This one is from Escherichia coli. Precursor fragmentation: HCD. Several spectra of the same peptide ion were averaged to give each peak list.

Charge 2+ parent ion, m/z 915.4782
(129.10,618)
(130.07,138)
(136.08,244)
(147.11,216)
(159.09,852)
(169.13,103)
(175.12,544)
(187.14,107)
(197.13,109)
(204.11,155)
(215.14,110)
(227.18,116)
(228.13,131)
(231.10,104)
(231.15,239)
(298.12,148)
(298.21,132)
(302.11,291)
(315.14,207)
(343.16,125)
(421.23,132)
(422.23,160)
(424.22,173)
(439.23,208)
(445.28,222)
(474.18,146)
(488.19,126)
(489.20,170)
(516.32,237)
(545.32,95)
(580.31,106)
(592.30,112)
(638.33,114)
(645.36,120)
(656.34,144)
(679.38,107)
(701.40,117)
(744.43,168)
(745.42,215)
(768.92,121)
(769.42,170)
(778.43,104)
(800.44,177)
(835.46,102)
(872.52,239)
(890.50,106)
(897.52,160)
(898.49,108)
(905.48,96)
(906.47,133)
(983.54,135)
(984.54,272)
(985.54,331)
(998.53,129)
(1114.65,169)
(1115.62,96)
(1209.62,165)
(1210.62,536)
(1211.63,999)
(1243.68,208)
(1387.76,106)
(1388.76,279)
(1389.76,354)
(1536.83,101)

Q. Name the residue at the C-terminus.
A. Residue: arginine (R).

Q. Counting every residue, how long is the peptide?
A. 15 residues in total.

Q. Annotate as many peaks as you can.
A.
| m/z | ion |
|---|---|
| 175.12 | y1 |
| 231.10 | b2 |
| 474.18 | b4 |
| 516.32 | y4 |
| 645.36 | y5 |
| 744.43 | y6 |
| 800.44 | y13^2 |
| 872.52 | y7 |
| 906.47 | precursor-18^2 |
| 1114.65 | y9 |
| 1243.68 | y10 |

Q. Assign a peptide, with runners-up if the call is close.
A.
1. TENELEEIKVELIDR [firm]

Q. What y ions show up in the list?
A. y1, y4, y5, y6, y7, y9, y10 and y13.

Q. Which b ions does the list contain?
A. b2 and b4.